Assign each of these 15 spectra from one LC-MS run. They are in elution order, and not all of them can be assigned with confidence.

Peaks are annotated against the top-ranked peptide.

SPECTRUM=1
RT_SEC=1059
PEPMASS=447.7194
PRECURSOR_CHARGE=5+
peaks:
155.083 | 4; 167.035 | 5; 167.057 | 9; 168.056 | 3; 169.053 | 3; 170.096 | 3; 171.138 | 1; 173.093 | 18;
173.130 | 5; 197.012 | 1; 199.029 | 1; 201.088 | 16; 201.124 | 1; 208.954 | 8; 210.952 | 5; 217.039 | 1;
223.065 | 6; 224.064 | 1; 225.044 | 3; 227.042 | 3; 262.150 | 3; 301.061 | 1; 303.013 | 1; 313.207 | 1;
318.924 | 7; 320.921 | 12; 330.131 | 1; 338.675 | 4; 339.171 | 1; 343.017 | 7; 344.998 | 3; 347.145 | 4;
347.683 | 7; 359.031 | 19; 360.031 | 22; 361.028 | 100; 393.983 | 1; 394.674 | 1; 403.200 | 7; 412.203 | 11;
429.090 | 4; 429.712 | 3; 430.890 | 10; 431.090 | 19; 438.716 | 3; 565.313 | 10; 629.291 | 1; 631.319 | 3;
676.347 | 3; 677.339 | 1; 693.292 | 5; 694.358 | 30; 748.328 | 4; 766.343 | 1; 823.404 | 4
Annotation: none made
Best match: unknown
Precursor neutral mass: 2233.561 Da

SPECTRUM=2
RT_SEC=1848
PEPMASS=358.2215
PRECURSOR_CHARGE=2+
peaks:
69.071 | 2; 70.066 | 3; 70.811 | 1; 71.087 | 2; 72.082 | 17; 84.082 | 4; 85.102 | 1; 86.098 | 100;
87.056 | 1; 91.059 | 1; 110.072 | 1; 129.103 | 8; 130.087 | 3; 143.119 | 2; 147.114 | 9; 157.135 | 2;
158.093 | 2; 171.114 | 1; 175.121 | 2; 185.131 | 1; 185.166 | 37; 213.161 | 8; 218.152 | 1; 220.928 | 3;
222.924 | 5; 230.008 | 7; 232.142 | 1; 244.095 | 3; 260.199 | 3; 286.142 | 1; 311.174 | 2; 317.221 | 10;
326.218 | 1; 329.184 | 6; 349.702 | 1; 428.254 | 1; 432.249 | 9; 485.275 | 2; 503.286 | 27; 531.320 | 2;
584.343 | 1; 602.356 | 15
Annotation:
- immonium V, 72.082
- immonium K-NH3, 84.082
- immonium L/I, 86.098
- y1-H2O, 129.103
- y1-NH3, 130.087
- y1, 147.114
- int. AL-CO, 157.135
- int. AL, 185.131
- a2, 185.166
- b2, 213.161
- int. GDA, 244.095
- y2, 260.199
- y4-H2O, 428.254
- y5-H2O, 485.275
- y5, 503.286
- y6-H2O, 584.343
- y6, 602.356
Best match: IVGDALK 30%; or IVGDAIK 30%
The I/L forms fit the peaks equally well.
Precursor neutral mass: 714.428 Da

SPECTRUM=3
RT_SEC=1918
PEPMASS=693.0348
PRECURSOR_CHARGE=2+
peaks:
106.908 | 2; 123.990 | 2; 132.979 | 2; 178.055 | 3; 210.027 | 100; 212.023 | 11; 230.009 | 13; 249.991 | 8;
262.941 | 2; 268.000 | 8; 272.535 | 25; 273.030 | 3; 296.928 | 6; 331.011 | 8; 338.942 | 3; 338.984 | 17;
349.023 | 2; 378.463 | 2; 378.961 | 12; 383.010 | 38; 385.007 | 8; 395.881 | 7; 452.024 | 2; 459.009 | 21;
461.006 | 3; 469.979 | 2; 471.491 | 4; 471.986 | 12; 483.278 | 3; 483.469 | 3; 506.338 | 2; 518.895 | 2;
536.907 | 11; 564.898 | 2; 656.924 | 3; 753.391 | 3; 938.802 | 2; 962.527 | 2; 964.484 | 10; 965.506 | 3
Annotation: none made
Best match: unknown
Precursor neutral mass: 1384.055 Da

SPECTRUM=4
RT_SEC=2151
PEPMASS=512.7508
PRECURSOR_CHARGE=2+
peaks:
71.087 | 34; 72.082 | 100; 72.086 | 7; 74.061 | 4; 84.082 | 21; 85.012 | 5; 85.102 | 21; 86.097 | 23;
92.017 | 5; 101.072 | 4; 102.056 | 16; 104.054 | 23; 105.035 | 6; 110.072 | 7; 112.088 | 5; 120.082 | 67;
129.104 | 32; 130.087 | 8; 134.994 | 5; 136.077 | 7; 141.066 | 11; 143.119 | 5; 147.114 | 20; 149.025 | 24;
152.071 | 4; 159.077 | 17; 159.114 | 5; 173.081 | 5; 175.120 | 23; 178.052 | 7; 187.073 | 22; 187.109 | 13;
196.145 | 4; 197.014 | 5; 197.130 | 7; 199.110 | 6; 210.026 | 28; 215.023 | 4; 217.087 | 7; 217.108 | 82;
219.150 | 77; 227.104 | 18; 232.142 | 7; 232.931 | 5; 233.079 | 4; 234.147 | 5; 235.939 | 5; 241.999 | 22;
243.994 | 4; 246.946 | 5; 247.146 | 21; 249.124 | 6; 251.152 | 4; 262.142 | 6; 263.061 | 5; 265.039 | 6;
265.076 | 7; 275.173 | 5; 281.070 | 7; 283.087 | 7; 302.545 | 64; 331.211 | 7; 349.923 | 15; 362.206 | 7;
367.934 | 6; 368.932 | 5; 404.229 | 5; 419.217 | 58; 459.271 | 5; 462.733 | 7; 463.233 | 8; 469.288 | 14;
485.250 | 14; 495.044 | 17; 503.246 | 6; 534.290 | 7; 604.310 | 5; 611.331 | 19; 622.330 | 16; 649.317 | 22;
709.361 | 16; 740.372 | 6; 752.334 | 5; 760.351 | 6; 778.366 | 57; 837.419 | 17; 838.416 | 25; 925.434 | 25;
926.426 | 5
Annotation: none made
Best match: unidentified
Precursor neutral mass: 1023.487 Da

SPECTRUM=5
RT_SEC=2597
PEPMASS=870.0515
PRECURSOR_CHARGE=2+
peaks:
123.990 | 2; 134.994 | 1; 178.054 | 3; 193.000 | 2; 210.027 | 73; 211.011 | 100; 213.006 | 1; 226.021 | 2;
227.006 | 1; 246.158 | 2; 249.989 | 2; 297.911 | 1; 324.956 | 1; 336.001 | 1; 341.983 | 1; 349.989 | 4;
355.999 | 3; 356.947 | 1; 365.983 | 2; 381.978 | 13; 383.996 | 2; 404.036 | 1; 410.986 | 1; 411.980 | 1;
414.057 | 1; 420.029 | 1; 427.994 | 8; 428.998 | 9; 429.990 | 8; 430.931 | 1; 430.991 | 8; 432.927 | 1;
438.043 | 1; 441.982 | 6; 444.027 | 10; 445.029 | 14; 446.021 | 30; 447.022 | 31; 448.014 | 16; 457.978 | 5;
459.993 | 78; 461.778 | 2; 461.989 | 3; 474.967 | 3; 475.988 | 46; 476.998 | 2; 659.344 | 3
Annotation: none made
Best match: none found
Precursor neutral mass: 1738.088 Da

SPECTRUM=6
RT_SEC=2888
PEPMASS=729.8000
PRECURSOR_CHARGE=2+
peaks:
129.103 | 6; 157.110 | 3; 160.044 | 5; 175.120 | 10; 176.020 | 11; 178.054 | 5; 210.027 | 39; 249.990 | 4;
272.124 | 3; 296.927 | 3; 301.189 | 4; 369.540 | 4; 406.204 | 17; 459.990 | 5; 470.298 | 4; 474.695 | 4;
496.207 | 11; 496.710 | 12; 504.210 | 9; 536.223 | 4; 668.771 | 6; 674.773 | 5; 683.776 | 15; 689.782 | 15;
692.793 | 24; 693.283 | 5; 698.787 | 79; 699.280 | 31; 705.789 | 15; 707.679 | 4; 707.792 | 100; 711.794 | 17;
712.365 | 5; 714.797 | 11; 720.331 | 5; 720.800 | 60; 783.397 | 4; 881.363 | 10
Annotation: none made
Best match: unassigned
Precursor neutral mass: 1457.585 Da

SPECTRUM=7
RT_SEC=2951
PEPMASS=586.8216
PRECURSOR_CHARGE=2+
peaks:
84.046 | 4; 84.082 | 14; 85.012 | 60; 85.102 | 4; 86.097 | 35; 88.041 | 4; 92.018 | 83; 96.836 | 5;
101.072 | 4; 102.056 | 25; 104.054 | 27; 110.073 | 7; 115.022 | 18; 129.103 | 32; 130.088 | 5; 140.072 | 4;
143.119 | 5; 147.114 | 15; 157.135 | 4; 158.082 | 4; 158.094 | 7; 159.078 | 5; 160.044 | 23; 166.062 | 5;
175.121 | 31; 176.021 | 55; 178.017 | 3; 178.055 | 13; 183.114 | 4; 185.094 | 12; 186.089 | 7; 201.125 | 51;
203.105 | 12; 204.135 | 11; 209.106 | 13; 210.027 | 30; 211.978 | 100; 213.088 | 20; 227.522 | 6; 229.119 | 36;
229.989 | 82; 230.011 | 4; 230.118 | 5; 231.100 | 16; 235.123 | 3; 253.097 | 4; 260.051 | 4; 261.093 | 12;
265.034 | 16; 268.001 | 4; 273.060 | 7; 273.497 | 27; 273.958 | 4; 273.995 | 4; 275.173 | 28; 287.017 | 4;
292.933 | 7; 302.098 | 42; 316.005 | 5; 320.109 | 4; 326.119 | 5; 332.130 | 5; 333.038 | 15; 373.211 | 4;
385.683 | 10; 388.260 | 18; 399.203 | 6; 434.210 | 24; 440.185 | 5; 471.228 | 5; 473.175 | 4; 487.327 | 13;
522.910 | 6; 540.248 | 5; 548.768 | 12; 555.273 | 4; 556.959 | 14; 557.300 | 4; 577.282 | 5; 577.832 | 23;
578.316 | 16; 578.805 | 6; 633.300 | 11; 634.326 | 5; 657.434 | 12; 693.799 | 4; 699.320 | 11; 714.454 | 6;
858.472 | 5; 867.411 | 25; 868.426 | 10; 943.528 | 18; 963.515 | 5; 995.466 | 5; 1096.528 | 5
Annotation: none made
Best match: none found
Precursor neutral mass: 1171.629 Da

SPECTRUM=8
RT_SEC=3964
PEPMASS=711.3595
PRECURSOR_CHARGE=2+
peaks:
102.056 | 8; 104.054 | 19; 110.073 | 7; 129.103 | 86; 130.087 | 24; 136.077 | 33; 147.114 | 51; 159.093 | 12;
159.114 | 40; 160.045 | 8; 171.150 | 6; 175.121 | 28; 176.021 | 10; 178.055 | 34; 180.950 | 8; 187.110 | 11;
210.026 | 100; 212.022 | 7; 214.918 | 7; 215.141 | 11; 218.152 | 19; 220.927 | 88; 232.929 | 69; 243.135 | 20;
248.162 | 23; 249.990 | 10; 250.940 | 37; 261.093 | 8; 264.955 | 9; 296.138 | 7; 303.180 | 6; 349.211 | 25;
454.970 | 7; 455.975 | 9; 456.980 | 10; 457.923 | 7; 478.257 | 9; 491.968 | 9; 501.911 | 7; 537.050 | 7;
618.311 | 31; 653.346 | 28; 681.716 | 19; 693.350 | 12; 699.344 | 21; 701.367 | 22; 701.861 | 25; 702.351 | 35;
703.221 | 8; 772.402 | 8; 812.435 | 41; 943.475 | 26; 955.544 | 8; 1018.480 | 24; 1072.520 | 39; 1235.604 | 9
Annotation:
- immonium E, 102.056
- immonium M, 104.054
- y1-H2O, 129.103
- y1-NH3, 130.087
- y1, 147.114
- y2, 248.162
- y3, 349.211
- y4, 478.257
- y11(2+), 653.346
- b6, 699.344
- precursor-H2O(2+), 701.861
- precursor-NH3(2+), 702.351
- b7, 812.435
- b8, 943.475
- b9, 1072.520
Best match: DRENALIMETTK isolated at M+1 90%
Share of listed intensity explained: 37%; Precursor neutral mass: 1420.704 Da (M+1 peak)

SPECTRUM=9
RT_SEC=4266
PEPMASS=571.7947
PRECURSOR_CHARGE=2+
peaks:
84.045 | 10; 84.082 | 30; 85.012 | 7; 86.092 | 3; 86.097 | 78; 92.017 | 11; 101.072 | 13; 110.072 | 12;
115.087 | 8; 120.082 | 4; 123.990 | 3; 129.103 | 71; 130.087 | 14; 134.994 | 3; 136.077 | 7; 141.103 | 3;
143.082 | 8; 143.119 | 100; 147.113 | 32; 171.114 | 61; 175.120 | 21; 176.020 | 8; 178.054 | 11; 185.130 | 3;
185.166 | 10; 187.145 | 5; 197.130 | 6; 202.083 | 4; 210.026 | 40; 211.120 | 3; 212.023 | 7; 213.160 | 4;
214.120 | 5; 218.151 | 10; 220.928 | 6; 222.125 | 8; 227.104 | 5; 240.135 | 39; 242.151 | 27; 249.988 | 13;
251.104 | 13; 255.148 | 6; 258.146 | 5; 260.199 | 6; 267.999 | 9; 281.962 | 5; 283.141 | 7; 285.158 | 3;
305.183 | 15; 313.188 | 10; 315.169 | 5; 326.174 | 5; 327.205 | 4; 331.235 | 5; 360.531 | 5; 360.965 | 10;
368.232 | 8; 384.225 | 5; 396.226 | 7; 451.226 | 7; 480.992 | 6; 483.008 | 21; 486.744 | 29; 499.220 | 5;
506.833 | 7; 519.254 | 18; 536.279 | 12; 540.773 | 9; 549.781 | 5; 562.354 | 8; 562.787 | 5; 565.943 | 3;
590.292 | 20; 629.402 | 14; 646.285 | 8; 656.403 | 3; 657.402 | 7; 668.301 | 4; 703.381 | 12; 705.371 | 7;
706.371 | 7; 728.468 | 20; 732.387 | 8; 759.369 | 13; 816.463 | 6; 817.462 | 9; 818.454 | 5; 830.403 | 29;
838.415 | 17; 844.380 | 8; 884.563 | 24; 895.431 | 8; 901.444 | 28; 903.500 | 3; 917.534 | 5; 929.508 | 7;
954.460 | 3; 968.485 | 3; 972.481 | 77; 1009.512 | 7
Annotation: none made
Best match: no confident match
Precursor neutral mass: 1141.575 Da

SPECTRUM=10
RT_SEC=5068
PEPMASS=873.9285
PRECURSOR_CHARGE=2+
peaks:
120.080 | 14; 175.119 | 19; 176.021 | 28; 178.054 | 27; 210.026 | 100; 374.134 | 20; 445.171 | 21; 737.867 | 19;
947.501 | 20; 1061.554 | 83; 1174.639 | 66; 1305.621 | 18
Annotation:
- b4, 374.134
- b5, 445.171
- y10, 1061.554
- y11, 1174.639
Best match: DSNGAQLNDGDSVTLIK 90%
Share of listed intensity explained: 43%; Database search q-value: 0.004; Precursor neutral mass: 1745.842 Da

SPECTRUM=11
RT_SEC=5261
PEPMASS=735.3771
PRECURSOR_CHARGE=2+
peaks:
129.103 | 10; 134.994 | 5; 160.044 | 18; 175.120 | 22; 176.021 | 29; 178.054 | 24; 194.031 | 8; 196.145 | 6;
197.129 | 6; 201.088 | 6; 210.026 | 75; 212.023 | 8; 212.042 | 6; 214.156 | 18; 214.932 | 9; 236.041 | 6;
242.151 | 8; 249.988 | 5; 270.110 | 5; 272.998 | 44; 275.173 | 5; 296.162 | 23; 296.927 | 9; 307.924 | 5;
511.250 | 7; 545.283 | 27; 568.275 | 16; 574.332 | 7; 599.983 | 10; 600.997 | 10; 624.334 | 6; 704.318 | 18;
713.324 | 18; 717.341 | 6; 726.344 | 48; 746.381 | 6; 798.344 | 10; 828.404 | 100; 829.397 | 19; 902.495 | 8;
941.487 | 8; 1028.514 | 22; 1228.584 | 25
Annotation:
- y1, 175.120
- a2, 214.156
- b2, 242.151
- b3-NH3, 296.162
- b5-H2O, 511.250
- y4, 545.283
- b6-H2O, 624.334
- y7, 828.404
- y8, 941.487
- y9, 1028.514
Best match: QLAESLPADSPWR 90%
Share of listed intensity explained: 33%; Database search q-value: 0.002; Precursor neutral mass: 1468.740 Da

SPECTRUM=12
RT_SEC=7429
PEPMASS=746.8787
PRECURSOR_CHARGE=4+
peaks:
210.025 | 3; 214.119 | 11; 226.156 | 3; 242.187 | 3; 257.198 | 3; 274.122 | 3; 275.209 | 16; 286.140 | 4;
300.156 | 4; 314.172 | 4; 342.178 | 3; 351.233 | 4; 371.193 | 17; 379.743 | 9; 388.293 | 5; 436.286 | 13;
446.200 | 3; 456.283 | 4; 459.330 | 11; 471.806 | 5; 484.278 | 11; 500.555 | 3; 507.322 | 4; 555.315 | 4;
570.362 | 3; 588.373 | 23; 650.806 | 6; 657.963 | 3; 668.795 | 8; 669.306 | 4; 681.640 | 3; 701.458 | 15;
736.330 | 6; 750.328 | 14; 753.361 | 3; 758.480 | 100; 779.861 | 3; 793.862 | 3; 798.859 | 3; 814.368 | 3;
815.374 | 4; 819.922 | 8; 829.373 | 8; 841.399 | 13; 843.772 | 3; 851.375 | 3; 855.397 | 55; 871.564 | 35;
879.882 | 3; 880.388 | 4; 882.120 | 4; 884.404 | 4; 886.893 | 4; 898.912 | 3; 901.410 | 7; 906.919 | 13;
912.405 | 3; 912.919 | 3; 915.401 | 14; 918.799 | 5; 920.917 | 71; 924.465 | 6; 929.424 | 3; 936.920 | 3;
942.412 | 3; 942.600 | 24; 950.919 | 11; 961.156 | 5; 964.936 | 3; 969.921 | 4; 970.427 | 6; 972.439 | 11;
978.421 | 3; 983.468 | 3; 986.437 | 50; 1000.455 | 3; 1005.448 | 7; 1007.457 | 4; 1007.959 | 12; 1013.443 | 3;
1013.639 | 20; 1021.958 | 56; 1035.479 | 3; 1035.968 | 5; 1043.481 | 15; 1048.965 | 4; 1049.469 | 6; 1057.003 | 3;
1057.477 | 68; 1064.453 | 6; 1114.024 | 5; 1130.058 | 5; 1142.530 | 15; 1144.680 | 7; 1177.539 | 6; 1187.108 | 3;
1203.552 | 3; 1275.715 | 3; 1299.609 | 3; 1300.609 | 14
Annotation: none made
Best match: unidentified
Precursor neutral mass: 2983.486 Da

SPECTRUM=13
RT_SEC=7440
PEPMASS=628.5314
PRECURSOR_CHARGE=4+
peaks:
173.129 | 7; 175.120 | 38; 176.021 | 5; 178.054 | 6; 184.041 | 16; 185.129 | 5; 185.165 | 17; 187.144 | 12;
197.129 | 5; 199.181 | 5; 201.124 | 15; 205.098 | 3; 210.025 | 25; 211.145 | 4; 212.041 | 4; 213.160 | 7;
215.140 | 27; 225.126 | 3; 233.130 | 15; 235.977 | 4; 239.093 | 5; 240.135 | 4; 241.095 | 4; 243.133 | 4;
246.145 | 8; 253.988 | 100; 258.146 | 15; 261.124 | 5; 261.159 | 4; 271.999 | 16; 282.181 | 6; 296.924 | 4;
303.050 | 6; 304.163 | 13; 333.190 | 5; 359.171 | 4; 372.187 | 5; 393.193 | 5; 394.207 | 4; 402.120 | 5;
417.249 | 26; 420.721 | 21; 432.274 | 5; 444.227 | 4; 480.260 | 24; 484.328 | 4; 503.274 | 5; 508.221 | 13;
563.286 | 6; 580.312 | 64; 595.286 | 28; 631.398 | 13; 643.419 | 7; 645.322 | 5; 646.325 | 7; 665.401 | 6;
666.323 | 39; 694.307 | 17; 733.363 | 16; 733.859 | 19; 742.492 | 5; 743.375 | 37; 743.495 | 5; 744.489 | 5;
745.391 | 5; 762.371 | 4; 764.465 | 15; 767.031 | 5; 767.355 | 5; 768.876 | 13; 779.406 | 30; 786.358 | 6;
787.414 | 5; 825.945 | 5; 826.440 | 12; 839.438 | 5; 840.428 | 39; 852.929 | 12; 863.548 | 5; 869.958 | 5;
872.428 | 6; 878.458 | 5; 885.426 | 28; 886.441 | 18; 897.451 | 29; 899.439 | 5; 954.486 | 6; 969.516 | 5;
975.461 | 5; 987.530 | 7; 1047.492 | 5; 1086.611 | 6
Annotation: none made
Best match: unassigned
Precursor neutral mass: 2510.096 Da

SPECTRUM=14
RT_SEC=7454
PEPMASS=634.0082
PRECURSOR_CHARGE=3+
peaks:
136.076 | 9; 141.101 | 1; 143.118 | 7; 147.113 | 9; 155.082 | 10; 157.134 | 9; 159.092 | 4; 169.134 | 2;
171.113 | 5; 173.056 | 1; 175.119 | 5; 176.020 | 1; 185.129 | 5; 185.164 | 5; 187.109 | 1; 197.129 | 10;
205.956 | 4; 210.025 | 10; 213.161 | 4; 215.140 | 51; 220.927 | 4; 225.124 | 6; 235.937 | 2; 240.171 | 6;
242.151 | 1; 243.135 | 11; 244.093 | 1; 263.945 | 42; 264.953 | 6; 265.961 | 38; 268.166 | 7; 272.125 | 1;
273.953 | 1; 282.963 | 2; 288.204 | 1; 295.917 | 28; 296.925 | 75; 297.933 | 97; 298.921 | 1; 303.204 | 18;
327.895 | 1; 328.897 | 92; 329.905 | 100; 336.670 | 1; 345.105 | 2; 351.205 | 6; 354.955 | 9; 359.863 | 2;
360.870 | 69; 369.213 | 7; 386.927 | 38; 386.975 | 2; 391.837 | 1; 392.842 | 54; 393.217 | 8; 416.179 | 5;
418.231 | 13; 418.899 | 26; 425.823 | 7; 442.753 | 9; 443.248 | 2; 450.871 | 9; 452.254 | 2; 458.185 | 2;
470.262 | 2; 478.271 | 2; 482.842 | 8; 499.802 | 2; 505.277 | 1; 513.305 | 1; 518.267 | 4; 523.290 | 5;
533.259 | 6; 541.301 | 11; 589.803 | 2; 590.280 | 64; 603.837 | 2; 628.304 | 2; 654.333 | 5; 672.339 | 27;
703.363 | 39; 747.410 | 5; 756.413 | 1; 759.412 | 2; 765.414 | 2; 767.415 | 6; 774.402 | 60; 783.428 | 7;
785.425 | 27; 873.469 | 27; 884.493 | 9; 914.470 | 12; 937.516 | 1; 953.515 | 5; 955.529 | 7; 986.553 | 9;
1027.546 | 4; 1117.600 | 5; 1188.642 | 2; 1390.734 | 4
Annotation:
- y1, 147.113
- a2, 215.140
- b2-H2O, 225.124
- int. ALG, 242.151
- b2, 243.135
- int. IPG, 268.166
- int. DGV, 272.125
- y3, 303.204
- int. GDDG, 345.105
- int. PGIT, 369.213
- y4, 418.231
- int. PGITT, 470.262
- y5, 533.259
- int. PGITTA, 541.301
- y6, 590.280
- y7, 703.363
- b8-H2O, 765.414
- y8, 774.402
- b8, 783.428
- y9, 873.469
- b9, 914.470
- y10, 986.553
- b10, 1027.546
- y11, 1117.600
- y12, 1188.642
- y14, 1390.734
Best match: EIPGITTAMLVALGDDGVK 99%
Share of listed intensity explained: 28%; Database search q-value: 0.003; Precursor neutral mass: 1899.003 Da

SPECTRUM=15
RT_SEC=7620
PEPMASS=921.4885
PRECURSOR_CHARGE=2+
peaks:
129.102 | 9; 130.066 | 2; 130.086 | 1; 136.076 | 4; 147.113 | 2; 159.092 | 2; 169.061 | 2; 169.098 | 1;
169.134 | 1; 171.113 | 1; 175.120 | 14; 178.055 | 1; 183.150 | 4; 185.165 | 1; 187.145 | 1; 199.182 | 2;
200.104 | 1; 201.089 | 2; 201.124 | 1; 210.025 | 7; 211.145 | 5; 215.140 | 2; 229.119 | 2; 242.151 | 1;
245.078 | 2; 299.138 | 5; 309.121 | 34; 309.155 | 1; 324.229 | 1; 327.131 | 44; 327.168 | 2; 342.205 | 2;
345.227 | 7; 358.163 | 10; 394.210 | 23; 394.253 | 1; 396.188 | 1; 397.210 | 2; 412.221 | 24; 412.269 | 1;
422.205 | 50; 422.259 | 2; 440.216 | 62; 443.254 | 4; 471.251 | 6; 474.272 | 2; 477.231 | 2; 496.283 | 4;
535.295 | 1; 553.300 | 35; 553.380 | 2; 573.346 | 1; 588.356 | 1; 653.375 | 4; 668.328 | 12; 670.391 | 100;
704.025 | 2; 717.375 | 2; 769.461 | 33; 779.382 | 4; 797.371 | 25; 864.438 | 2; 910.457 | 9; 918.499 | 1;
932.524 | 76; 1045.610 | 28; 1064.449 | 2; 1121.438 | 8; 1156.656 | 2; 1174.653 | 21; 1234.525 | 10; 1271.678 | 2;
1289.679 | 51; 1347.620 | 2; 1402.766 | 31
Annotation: none made
Best match: unassigned
Precursor neutral mass: 1840.962 Da

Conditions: Proteins were digested with trypsin. MS instrument: Q Exactive.